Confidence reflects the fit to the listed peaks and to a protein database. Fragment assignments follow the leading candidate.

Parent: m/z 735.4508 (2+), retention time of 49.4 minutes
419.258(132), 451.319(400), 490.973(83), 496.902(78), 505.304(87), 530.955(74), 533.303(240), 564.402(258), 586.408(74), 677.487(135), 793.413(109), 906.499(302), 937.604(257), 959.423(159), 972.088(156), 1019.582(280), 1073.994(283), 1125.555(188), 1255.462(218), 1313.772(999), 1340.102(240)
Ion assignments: y1 +K(tmtpro) 451.319, y2 +I 564.402, y3 +L 677.487, y5 +PY 937.604, b1 +(tmtpro)-N 419.258, b2 +N 533.303, b4 +PY 793.413, b5 +L 906.499, b6 +I 1019.582, a2 505.304
Best hit: (tmtpro)-NNPYLIK(tmtpro) (99%)
PTMs: a TMTpro tag on the N-terminus and a TMTpro tag on K7
Elemental formula: C56[13C]14H114N12[15N]4O17
Theoretical neutral mass: 1468.8899 Da
Precursor error: -1.9 ppm
Bonds covered: 5 of 6
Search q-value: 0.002
Source protein: Protein VAC14 homolog (VAC14, Q08AM6)
Protein positions: 689-695
Neutral mass: 1468.887 Da

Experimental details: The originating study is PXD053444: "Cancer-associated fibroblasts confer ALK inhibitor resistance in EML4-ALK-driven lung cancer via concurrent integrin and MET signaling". The sample comes from Homo sapiens. The study asks how cancer-associated fibroblasts make EML4-ALK-driven non-small cell lung cancer cells resistant to ALK kinase inhibitors. Cell-type-specific labelling with amino acid precursors (CTAP) was combined with TMTpro 16-plex expression proteomics to compare cancer cells in monoculture and in coculture with fibroblasts, treated with vehicle (DMSO) or an ALK inhibitor, with 4 replicates each. All runs here are high-pH fractions of one multiplexed pool. Urea lysis, reduction/alkylation, Lys-C digestion, TMTpro 16-plex labelling, pooling, high-pH reversed-phase fractionation into 24 concatenated fractions; nanoLC C18 120-min gradient, Q Exactive HF-X, top-20 DDA. Recorded for this sample: run type: fraction series; extract: whole proteome (no phospho-enrichment); tmt channels: vehicle (DMSO) or ALK inhibitor (AL1), monoculture or coculture with fibroblasts, 4 replicates each; fraction: 21.